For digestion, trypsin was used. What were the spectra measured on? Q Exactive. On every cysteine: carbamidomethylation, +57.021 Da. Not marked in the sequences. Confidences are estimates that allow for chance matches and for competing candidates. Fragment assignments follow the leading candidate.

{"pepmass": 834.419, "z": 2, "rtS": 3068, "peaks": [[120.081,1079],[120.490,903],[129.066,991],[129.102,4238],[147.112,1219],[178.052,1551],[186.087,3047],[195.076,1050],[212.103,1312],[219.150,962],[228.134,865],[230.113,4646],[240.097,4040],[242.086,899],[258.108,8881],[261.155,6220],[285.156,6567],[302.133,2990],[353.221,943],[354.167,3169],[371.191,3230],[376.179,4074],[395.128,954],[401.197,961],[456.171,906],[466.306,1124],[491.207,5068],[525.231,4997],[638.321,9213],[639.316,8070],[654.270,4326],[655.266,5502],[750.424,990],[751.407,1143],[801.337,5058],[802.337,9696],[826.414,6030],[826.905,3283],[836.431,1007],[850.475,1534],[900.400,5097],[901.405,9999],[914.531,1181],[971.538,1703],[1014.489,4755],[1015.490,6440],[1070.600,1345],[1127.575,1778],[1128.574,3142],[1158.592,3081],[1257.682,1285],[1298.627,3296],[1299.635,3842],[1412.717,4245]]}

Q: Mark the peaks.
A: imm. F (120.081), y1-H2O (129.102), y1 (147.112), NL internal (228.134), a2 (230.113), b2-H2O (240.097), b2 (258.108), y2 (261.155), LGN internal (285.156), b3-NH3 (354.167), b3 (371.191), y3 (376.179), y4 (491.207), b5-NH3 (525.231), b6-NH3 (638.321), y5 (654.270), y6 (801.337), b8-NH3 (850.475), y7 (900.400)

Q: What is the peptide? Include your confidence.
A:
  QELGNLIVFYDDNK 99%

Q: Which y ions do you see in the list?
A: y1, y2, y3, y4, y5, y6 and y7.

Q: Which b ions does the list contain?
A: b2 and b3.